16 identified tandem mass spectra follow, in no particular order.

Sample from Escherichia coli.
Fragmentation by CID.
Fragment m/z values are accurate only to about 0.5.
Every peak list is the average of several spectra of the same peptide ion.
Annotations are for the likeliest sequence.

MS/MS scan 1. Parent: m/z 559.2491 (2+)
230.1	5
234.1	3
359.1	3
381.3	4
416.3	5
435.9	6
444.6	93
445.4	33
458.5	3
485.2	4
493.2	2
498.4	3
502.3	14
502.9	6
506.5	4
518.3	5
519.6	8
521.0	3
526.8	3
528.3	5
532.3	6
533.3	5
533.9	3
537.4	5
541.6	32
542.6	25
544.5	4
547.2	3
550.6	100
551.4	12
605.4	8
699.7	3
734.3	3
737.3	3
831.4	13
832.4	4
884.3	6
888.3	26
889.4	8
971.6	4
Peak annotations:
m/z 234.1: y2
m/z 381.3: y3
m/z 518.3: y4
m/z 605.4: y5
m/z 734.3: y6
m/z 831.4: y7
m/z 416.3: y7++
m/z 888.3: y8
m/z 444.6: y8++
m/z 502.3: y9++
m/z 230.1: b2
m/z 737.3: b7
m/z 884.3: b8
m/z 971.6: b9
m/z 485.2: a5
m/z 550.6: parent-H2O++
m/z 832.4: y7 iso1
m/z 889.4: y8 iso1
Assignment: NDGPESHFSK (confidence 99%)

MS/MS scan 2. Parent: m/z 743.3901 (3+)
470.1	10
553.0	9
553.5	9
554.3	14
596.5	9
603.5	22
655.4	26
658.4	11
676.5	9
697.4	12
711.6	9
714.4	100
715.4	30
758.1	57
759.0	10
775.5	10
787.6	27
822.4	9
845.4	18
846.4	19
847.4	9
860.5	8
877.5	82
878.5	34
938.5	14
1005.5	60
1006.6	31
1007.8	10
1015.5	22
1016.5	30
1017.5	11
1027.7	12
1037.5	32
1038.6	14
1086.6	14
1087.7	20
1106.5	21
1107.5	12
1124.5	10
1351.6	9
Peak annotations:
m/z 714.4: y6
m/z 877.5: y7
m/z 1005.5: y8
m/z 553.0: y9++
m/z 596.5: y10++
m/z 787.6: y14++
m/z 655.4: b6
m/z 938.5: b9
m/z 1037.5: b10
m/z 1124.5: b11
m/z 1351.6: b13
m/z 676.5: b13++
m/z 758.1: b14++
m/z 1027.7: b19++
m/z 697.4: y6-NH3
m/z 860.5: y7-NH3
m/z 1086.6: y9-H2O
m/z 603.5: b12-H2O++
m/z 715.4: y6 iso1
m/z 878.5: y7 iso1
m/z 1006.6: y8 iso1
m/z 1038.6: b10 iso1
Assignment: LIEQGNPDAVSVQYPLSELR (confidence 90%)

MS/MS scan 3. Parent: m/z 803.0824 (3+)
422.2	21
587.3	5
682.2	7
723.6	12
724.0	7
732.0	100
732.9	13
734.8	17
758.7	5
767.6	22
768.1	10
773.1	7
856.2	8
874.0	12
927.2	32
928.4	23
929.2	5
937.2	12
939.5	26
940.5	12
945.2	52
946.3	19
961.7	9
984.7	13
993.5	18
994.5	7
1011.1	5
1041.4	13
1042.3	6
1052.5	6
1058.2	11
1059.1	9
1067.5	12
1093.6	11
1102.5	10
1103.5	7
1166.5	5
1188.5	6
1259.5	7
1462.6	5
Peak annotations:
m/z 422.2: y4
m/z 682.2: y6
m/z 939.5: y8
m/z 1052.5: y9
m/z 1166.5: y10
m/z 1462.6: y14
m/z 732.0: y14++
m/z 767.6: y15++
m/z 961.7: y19++
m/z 1011.1: y20++
m/z 587.3: b5
m/z 773.1: b7
m/z 945.2: b9
m/z 734.8: b15++
m/z 937.2: b18++
m/z 993.5: b19++
m/z 1102.5: b21++
m/z 856.2: b8-H2O
m/z 927.2: b9-H2O
m/z 984.7: b19-H2O++
m/z 1093.6: b21-H2O++
m/z 1067.5: y21++ or b20++
m/z 940.5: y8 iso1
m/z 946.3: b9 iso1
Assignment: LC(cam)LVTDATAPAGANIEQFIFAGK (confidence 99%)

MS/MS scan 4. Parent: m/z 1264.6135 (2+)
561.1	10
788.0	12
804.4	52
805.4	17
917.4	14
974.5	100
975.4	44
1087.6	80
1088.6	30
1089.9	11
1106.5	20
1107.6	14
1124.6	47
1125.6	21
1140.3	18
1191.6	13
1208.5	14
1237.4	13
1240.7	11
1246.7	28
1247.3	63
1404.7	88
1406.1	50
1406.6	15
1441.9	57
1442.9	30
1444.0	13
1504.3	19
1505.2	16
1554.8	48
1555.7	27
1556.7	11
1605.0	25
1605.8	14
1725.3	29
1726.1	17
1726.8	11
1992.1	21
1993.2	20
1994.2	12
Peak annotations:
m/z 804.4: y6
m/z 917.4: y7
m/z 974.5: y8
m/z 1087.6: y9
m/z 1404.7: y12
m/z 1605.0: y14
m/z 1992.1: y17
m/z 1208.5: y21++
m/z 1124.6: b10
m/z 1441.9: b13
m/z 1554.8: b14
m/z 1240.7: y11-NH3
m/z 1106.5: b10-H2O
m/z 805.4: y6 iso1
m/z 975.4: y8 iso1
m/z 1088.6: y9 iso1
m/z 1125.6: b10 iso1
m/z 1442.9: b13 iso1
m/z 1555.7: b14 iso1
m/z 1605.8: y14 iso1
m/z 1993.2: y17 iso1
Assignment: IHNGDMQQTVFGILGINEEEQR (confidence 90%)

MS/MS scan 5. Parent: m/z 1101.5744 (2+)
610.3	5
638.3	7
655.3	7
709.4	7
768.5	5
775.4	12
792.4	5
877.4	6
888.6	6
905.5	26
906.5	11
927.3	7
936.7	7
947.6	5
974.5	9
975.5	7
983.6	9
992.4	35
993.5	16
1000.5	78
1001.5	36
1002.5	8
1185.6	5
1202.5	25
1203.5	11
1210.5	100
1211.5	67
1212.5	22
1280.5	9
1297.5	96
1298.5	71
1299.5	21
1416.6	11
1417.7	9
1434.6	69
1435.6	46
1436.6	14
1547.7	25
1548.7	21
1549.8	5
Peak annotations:
m/z 775.4: y6
m/z 1000.5: y8
m/z 1210.5: y10
m/z 1297.5: y11
m/z 1434.6: y12
m/z 1547.7: y13
m/z 655.3: b6
m/z 768.5: b7
m/z 905.5: b8
m/z 992.4: b9
m/z 1202.5: b11
m/z 1280.5: y11-NH3
m/z 1416.6: y12-H2O
m/z 638.3: b6-NH3
m/z 974.5: b9-H2O
m/z 1185.6: b11-NH3
m/z 877.4: a8
m/z 906.5: b8 iso1
m/z 993.5: b9 iso1
m/z 1001.5: y8 iso1
m/z 1203.5: b11 iso1
m/z 1211.5: y10 iso1
m/z 1298.5: y11 iso1
m/z 1417.7: y12-H2O iso1
m/z 1435.6: y12 iso1
m/z 1548.7: y13 iso1
Assignment: IAEQNVIHSPLPQGQQWTR (confidence 90%)

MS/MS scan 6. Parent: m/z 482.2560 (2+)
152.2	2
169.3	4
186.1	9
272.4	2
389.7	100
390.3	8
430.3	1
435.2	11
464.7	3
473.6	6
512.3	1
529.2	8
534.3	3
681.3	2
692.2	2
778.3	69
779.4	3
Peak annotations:
m/z 435.2: y3
m/z 534.3: y4
m/z 681.3: y5
m/z 778.3: y6
m/z 389.7: y6++
m/z 186.1: b2
m/z 529.2: b5
m/z 512.3: b5-NH3
m/z 779.4: y6 iso1
Assignment: GQPFVYPR (confidence 99%)

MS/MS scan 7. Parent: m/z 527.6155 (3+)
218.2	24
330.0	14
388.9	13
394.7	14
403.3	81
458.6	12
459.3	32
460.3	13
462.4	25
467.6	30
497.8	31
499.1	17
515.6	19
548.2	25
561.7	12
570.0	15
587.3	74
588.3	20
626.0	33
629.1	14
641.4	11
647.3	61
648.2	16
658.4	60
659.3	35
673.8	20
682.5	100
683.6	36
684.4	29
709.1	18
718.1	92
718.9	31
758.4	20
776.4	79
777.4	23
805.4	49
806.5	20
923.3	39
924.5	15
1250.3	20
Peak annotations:
m/z 218.2: y2
m/z 459.3: y4
m/z 587.3: y5
m/z 658.4: y6
m/z 330.0: y6++
m/z 805.4: y7
m/z 403.3: y7++
m/z 467.6: y8++
m/z 548.2: b5
m/z 647.3: b6
m/z 776.4: b7
m/z 388.9: b7++
m/z 923.3: b8
m/z 462.4: b8++
m/z 497.8: b9++
m/z 561.7: b10++
m/z 626.0: b11++
m/z 682.5: b12++
m/z 718.1: b13++
m/z 641.4: y6-NH3
m/z 758.4: b7-H2O
m/z 709.1: b13-H2O++
m/z 460.3: y4 iso1
m/z 588.3: y5 iso1
m/z 648.2: b6 iso1
m/z 777.4: b7 iso1
m/z 806.5: y7 iso1
Assignment: LTGFEVEFAQQLAK (confidence 99%)

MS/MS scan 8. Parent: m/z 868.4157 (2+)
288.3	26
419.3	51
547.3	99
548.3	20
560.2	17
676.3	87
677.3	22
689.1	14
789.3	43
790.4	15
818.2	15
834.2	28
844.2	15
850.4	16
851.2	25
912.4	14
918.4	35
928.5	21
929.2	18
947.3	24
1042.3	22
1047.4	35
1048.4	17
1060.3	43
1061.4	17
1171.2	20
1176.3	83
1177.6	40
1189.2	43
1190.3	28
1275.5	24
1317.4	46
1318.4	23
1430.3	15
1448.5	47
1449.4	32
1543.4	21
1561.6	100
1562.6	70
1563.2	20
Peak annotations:
m/z 288.3: y2
m/z 419.3: y3
m/z 547.3: y4
m/z 676.3: y5
m/z 789.3: y6
m/z 918.4: y7
m/z 1047.4: y8
m/z 1176.3: y9
m/z 1275.5: y10
m/z 560.2: b5
m/z 689.1: b6
m/z 818.2: b7
m/z 947.3: b8
m/z 1060.3: b9
m/z 1189.2: b10
m/z 1317.4: b11
m/z 1448.5: b12
m/z 1561.6: b13
m/z 929.2: b8-H2O
m/z 1042.3: b9-H2O
m/z 1543.4: b13-H2O
m/z 548.3: y4 iso1
m/z 677.3: y5 iso1
m/z 790.4: y6 iso1
m/z 1048.4: y8 iso1
m/z 1061.4: b9 iso1
m/z 1190.3: b10 iso1
m/z 1318.4: b11 iso1
m/z 1449.4: b12 iso1
m/z 1562.6: b13 iso1
Assignment: LSEMVEEELEQMIR (confidence 99%)

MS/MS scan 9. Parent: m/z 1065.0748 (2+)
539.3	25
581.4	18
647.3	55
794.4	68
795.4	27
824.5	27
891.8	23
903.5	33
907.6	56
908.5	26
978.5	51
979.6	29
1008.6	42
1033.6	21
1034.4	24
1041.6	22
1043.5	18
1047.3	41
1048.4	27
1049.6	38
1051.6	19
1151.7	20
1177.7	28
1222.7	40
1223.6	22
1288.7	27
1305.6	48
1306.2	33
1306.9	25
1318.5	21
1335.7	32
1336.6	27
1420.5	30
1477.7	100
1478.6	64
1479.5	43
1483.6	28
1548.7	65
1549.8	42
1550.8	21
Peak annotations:
m/z 647.3: y6
m/z 794.4: y7
m/z 907.6: y8
m/z 978.5: y9
m/z 1049.6: y10
m/z 1177.7: y11
m/z 1305.6: y12
m/z 1420.5: y13
m/z 1477.7: y14
m/z 1548.7: y15
m/z 903.5: y18++
m/z 1008.6: y20++
m/z 581.4: b6
m/z 824.5: b9
m/z 1151.7: b12
m/z 1222.7: b13
m/z 1335.7: b14
m/z 1288.7: y12-NH3
m/z 795.4: y7 iso1
m/z 908.5: y8 iso1
m/z 979.6: y9 iso1
m/z 1223.6: b13 iso1
m/z 1336.6: b14 iso1
m/z 1478.6: y14 iso1
m/z 1549.8: y15 iso1
Assignment: IPISGIAGDQQAALFGQLCVK (confidence 99%)

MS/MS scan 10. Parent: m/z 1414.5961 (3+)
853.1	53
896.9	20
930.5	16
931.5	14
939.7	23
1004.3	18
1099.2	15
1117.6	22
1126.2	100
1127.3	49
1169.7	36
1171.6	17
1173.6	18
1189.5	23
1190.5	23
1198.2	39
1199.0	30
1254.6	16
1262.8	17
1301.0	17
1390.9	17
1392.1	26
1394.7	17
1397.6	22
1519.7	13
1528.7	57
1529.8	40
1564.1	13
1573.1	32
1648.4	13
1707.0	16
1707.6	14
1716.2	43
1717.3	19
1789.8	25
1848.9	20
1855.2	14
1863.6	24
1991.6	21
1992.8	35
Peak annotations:
m/z 930.5: y10
m/z 853.1: y17++
m/z 939.7: y19++
m/z 1004.3: y20++
m/z 1126.2: y22++
m/z 1169.7: y23++
m/z 1198.2: y24++
m/z 1262.8: y25++
m/z 1528.7: y29++
m/z 1716.2: y33++
m/z 1099.2: b9
m/z 1564.1: b27++
m/z 1397.6: y27-H2O++
m/z 1519.7: y29-H2O++
m/z 1173.6: b20-H2O++
m/z 1189.5: y24-NH3++ or y24-H2O++
Assignment: NFQQFFGDDSPFC(cam)QEGSPFQSSPFC(cam)QGGQGGNGGGQQQK (confidence 90%)

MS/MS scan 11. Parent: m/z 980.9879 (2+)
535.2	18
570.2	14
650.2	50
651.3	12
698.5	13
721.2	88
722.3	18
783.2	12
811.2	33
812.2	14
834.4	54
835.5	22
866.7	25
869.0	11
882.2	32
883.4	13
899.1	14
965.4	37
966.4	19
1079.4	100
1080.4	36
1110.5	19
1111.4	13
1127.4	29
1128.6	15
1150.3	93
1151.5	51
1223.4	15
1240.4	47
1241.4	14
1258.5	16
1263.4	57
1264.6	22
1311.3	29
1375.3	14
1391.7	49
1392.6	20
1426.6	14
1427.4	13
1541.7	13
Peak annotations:
m/z 535.2: y4
m/z 650.2: y5
m/z 721.2: y6
m/z 834.4: y7
m/z 965.4: y8
m/z 1079.4: y9
m/z 1150.3: y10
m/z 1263.4: y11
m/z 1391.7: y12
m/z 570.2: b5
m/z 811.2: b7
m/z 882.2: b8
m/z 1127.4: b10
m/z 1240.4: b11
m/z 1426.6: b13
m/z 1541.7: b14
m/z 1110.5: b10-NH3
m/z 1223.4: b11-NH3
m/z 783.2: a7
m/z 651.3: y5 iso1
m/z 722.3: y6 iso1
m/z 812.2: b7 iso1
m/z 835.5: y7 iso1
m/z 966.4: y8 iso1
m/z 1080.4: y9 iso1
m/z 1111.4: b10-NH3 iso1
m/z 1128.6: b10 iso1
m/z 1151.5: y10 iso1
m/z 1241.4: b11 iso1
m/z 1264.6: y11 iso1
m/z 1392.6: y12 iso1
m/z 1427.4: b13 iso1
Assignment: LVDEIQLANMLADDSWK (confidence 99%)

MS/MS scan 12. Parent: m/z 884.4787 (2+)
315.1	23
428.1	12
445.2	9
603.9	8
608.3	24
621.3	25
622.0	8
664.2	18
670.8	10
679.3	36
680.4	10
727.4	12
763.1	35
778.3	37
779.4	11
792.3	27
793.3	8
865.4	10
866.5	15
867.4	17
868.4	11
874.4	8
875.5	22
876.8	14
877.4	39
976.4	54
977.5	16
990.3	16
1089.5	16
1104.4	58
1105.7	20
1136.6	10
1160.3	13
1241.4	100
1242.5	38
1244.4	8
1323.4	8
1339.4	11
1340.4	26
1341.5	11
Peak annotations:
m/z 445.2: y5
m/z 608.3: y6
m/z 679.3: y7
m/z 778.3: y8
m/z 877.4: y9
m/z 976.4: y10
m/z 1104.4: y11
m/z 1241.4: y12
m/z 621.3: y12++
m/z 1340.4: y13
m/z 670.8: y13++
m/z 727.4: y14++
m/z 763.1: y15++
m/z 315.1: b3
m/z 428.1: b4
m/z 664.2: b6
m/z 792.3: b7
m/z 990.3: b9
m/z 1089.5: b10
m/z 1160.3: b11
m/z 1323.4: b12
m/z 874.4: b8-NH3
m/z 875.5: parent-H2O++
m/z 680.4: y7 iso1
m/z 779.4: y8 iso1
m/z 793.3: b7 iso1
m/z 977.5: y10 iso1
m/z 1242.5: y12 iso1
m/z 1341.5: y13 iso1
Assignment: NEALVHQVVVAYAAGAR (confidence 99%)

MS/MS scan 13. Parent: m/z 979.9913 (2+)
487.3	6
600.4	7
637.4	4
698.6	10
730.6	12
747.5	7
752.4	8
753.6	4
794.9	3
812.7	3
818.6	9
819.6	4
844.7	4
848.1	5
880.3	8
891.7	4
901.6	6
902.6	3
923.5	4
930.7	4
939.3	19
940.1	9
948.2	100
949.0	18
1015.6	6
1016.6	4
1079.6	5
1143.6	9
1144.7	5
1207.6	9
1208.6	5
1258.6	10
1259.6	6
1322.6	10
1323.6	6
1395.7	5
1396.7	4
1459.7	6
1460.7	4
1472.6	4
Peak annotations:
m/z 487.3: y4
m/z 600.4: y5
m/z 747.5: y6
m/z 818.6: y7
m/z 1079.6: y9
m/z 1207.6: y10
m/z 1322.6: y11
m/z 1459.7: y12
m/z 730.6: y12++
m/z 794.9: y13++
m/z 923.5: y16++
m/z 637.4: b6
m/z 752.4: b7
m/z 1472.6: b13
m/z 880.3: b8 or y15++
m/z 753.6: b7 iso1
m/z 819.6: y7 iso1
m/z 1208.6: y10 iso1
m/z 1323.6: y11 iso1
m/z 1460.7: y12 iso1
Assignment: ISAVEHDQNM(ox)AFIQALR (confidence 99%)

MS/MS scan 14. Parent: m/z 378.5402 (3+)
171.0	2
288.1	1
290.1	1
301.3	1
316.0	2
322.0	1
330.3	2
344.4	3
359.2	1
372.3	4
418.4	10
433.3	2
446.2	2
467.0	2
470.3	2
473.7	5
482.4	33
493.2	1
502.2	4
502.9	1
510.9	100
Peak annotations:
m/z 418.4: y6++
m/z 482.4: y7++
m/z 510.9: y8++
m/z 171.0: b2
m/z 446.2: b4
Assignment: IGQFLREDR (confidence 99%)

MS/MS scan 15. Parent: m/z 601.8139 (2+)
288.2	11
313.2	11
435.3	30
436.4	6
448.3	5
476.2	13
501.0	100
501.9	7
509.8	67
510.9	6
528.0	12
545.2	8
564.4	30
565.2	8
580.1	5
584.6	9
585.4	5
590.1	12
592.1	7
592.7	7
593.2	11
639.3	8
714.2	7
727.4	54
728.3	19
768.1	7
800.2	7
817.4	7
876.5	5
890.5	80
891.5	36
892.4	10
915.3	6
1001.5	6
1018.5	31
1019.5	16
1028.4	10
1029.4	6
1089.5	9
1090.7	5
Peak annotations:
m/z 288.2: y2
m/z 435.3: y3
m/z 564.4: y4
m/z 727.4: y5
m/z 890.5: y6
m/z 1018.5: y7
m/z 509.8: y7++
m/z 1089.5: y8
m/z 545.2: y8++
m/z 313.2: b3
m/z 476.2: b4
m/z 639.3: b5
m/z 915.3: b7
m/z 1028.4: b8
m/z 1001.5: y7-NH3
m/z 448.3: a4
m/z 436.4: y3 iso1
m/z 728.3: y5 iso1
m/z 891.5: y6 iso1
m/z 1019.5: y7 iso1
m/z 1029.4: b8 iso1
m/z 1090.7: y8 iso1
Assignment: IAQYYEFLR (confidence 99%)

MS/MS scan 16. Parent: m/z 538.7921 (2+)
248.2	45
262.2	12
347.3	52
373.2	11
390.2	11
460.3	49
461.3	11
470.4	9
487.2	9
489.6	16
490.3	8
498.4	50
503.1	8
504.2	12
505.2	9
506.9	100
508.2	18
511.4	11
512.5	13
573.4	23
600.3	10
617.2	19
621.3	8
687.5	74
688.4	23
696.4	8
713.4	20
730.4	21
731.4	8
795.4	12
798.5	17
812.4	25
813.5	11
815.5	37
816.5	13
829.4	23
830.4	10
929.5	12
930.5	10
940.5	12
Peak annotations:
m/z 248.2: y2
m/z 347.3: y3
m/z 460.3: y4
m/z 573.4: y5
m/z 687.5: y6
m/z 815.5: y7
m/z 929.5: y8
m/z 262.2: b2
m/z 390.2: b3
m/z 504.2: b4
m/z 617.2: b5
m/z 730.4: b6
m/z 829.4: b7
m/z 798.5: y7-NH3
m/z 373.2: b3-NH3
m/z 487.2: b4-NH3
m/z 600.3: b5-NH3
m/z 713.4: b6-NH3
m/z 812.4: b7-NH3
m/z 461.3: y4 iso1
m/z 688.4: y6 iso1
m/z 731.4: b6 iso1
m/z 813.5: b7-NH3 iso1
m/z 816.5: y7 iso1
m/z 830.4: b7 iso1
Assignment: M(ox)NQNLLVTK (confidence 99%)